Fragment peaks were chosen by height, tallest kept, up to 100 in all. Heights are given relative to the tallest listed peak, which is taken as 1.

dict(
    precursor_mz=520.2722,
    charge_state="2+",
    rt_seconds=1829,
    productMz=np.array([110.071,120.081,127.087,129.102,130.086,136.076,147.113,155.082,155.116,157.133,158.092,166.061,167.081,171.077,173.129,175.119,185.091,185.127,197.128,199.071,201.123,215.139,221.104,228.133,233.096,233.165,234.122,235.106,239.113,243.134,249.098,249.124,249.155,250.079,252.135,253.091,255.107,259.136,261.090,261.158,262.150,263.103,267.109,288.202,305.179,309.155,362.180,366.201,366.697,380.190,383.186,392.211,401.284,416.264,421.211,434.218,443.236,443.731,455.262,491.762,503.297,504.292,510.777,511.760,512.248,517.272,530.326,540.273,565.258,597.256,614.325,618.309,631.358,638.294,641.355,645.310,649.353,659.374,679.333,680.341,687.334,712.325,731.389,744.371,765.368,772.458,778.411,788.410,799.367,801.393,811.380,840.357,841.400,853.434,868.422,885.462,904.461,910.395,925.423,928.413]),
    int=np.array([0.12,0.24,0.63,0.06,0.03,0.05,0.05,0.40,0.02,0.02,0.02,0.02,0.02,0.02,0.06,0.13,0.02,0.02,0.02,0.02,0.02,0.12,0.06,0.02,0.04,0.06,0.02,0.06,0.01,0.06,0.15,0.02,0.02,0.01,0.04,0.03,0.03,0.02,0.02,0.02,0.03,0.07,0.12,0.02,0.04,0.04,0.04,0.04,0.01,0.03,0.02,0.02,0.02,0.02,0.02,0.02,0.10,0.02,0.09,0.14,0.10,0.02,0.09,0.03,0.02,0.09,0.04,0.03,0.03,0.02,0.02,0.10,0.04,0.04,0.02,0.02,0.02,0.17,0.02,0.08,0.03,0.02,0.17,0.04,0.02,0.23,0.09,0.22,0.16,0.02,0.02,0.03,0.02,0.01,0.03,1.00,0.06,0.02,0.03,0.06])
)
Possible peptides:
- GPPGPMGLTGR | 99%
PTMs: none; Elemental formula: C44H74N14O13S; Mass error: +1.7 ppm; Matched intensity: 46%; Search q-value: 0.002; Species: Mus musculus; Neutral mass: 1038.530 Da
Interpreted peaks: [(127.087, "a2"), (155.082, "b2"), (158.092, "y1-NH3"), (175.119, "y1"), (197.128, "int LT-H2O"), (215.139, "int LT"), (234.122, "b3-H2O"), (252.135, "b3"), (309.155, "b4"), (366.201, "y7^2+"), (443.236, "y9^2+"), (491.762, "y10^2+"), (503.297, "y5"), (511.760, "precursor-NH3^2+"), (731.389, "y7"), (788.410, "y8"), (885.462, "y9")]

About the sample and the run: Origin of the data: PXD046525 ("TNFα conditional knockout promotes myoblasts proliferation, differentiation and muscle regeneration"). Sample species: Mus musculus. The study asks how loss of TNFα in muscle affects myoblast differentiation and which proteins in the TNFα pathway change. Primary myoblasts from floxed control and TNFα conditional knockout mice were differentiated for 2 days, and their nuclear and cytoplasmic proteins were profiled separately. The proteins had been digested by trypsin. Peptides were fragmented with HCD and the spectra were recorded on Orbitrap Exploris 480.